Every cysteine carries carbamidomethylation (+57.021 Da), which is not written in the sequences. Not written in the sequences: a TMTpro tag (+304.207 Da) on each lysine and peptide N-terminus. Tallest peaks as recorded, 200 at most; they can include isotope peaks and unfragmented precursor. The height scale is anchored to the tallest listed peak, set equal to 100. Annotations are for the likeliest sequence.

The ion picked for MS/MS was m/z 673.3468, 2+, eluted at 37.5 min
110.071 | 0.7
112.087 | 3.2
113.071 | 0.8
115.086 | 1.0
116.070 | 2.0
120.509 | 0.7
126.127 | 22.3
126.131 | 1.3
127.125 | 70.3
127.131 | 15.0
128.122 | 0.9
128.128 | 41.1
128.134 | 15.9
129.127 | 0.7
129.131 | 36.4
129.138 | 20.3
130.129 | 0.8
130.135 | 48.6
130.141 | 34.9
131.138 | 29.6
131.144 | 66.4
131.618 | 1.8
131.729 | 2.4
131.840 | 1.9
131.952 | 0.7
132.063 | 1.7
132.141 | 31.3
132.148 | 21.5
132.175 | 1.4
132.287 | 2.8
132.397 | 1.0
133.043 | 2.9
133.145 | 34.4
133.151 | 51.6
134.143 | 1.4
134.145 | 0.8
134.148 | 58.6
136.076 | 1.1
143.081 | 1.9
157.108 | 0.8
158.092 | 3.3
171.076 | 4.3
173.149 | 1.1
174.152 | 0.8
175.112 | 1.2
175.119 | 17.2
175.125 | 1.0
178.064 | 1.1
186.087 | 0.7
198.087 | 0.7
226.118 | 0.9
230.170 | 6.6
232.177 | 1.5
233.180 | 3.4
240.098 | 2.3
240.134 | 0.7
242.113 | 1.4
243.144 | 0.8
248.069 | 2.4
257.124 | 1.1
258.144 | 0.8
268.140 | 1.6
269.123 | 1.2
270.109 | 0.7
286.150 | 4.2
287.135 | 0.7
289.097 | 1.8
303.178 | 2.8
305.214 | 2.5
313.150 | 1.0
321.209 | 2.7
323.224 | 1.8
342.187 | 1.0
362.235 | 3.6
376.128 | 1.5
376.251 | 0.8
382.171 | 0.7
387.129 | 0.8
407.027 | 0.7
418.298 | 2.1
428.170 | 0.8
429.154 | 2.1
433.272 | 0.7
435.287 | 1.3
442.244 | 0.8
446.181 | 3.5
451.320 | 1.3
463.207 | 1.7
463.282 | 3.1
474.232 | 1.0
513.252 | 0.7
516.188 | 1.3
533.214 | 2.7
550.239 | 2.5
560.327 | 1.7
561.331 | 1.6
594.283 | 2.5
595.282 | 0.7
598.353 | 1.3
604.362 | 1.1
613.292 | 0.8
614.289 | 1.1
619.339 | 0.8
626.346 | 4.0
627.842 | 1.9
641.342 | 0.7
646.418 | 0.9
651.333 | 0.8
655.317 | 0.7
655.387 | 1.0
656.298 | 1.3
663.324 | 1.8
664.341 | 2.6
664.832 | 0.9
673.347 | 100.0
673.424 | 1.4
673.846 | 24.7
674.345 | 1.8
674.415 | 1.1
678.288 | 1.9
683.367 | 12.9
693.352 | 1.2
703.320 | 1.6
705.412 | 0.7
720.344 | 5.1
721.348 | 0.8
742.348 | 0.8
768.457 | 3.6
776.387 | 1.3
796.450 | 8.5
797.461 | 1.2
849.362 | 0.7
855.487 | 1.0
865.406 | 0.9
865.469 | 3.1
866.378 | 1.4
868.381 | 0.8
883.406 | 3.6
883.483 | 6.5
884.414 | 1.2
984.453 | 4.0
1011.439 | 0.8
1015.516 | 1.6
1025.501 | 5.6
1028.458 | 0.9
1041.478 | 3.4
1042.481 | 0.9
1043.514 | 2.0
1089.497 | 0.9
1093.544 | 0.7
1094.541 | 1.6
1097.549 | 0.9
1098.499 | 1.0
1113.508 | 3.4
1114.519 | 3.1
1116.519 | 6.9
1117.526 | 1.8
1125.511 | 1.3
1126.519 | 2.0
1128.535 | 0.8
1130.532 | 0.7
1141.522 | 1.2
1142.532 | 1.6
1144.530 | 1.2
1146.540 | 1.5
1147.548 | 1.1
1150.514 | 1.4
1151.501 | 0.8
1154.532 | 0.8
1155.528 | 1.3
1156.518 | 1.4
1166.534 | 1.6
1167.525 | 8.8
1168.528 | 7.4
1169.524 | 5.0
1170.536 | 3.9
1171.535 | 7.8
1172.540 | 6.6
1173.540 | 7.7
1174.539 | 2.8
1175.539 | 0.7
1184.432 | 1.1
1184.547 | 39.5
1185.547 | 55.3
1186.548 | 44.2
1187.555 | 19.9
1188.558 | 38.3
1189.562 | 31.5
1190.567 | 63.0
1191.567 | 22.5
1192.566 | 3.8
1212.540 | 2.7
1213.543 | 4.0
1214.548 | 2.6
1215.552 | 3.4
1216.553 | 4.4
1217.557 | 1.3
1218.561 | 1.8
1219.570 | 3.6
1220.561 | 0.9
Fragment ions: 175.119: y1+ +R, 303.178: y2+ +Q, 463.207: y3+ +C, 550.239: y4+ +S, 663.324: y5+ +L, 720.344: y6+ +G, 883.406: y7+ +Y, 984.453: y8+ +T, 362.235: b1+ +G, 463.282: b2+ +T, 626.346: b3+ +Y, 683.367: b4+ +G, 796.450: b5+ +L, 883.483: b6+ +S, 1043.514: b7+ +C, 157.108: y1-H2O+, 158.092: y1-NH3+, 286.150: y2-NH3+, 446.181: y3-NH3+, 533.214: y4-NH3+, 703.320: y6-NH3+, 866.378: y7-NH3+, 865.469: b6-H2O+, 1025.501: b7-H2O+, 435.287: a2+, 598.353: a3+, 768.457: a5+, 855.487: a6+, 1015.516: a7+, 664.341: p-H2O++, 664.832: p-NH3++, 673.347: p++, 240.134: internal-GLS-H2O, 258.144: internal-GLS, 376.128: internal-SCQ, 112.087: imm. R-NH3, 133.043: imm. C(cam), 136.076: imm. Y, 305.214: intact tag, 126.127: tag reporter, 126.131: tag reporter, 127.125: tag reporter, 127.131: tag reporter, 128.122: tag reporter, 128.128: tag reporter, 128.134: tag reporter, 129.127: tag reporter, 129.131: tag reporter, 129.138: tag reporter, 130.129: tag reporter, 130.135: tag reporter, 130.141: tag reporter, 131.138: tag reporter, 131.144: tag reporter, 132.141: tag reporter, 132.148: tag reporter, 133.145: tag reporter, 133.151: tag reporter, 134.143: tag reporter, 134.145: tag reporter, 134.148: tag reporter, 673.846: p++ isotope, 674.345: p++ 2nd isotope, 721.348: y6+ isotope, 797.461: b5+ isotope, 884.414: y7+ isotope
Proposed peptide: GTYGLSCQR, probability 0.99
Mods: only the fixed ones | Chemical formula: C50[13C]7H93N15[15N]2O18S | Cleavages seen: 8 of 8 | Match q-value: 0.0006 | Source protein: Apolipoprotein B-100 (APOB, P04114) | Position in protein: 1499-1507 | Organism: Homo sapiens | Residues the ladder does not order: none

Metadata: Organism: Homo sapiens. enzyme=trypsin. Tandem mass spectra were obtained on Orbitrap Exploris 480 by means of HCD fragmentation.